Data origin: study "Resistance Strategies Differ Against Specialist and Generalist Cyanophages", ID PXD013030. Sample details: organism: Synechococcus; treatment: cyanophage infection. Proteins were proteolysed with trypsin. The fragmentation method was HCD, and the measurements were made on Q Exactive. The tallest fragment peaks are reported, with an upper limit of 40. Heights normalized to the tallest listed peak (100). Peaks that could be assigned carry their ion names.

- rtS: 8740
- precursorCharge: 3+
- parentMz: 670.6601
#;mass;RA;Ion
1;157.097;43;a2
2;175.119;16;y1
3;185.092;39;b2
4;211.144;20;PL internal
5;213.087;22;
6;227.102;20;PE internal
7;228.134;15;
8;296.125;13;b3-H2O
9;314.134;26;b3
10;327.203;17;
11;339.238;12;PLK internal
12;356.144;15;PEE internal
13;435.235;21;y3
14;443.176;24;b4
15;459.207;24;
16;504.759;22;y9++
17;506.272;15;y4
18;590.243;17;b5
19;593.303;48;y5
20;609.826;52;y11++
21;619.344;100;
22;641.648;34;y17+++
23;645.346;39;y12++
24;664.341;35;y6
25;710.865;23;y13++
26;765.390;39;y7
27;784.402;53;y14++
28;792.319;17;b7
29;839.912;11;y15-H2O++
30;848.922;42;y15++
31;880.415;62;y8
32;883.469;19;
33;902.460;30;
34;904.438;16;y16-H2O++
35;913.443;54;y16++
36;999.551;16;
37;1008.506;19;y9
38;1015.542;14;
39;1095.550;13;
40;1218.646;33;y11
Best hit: SPEEFMAPLKDTASAPYR
Chance of being right: 99%
PTMs: none | Molecular formula: C89H136N22O29S | Bond coverage: 15 of 17 | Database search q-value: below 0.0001 | Precursor neutral mass: 2008.958 Da | Residues the ladder does not order: P8-L9, P16-Y17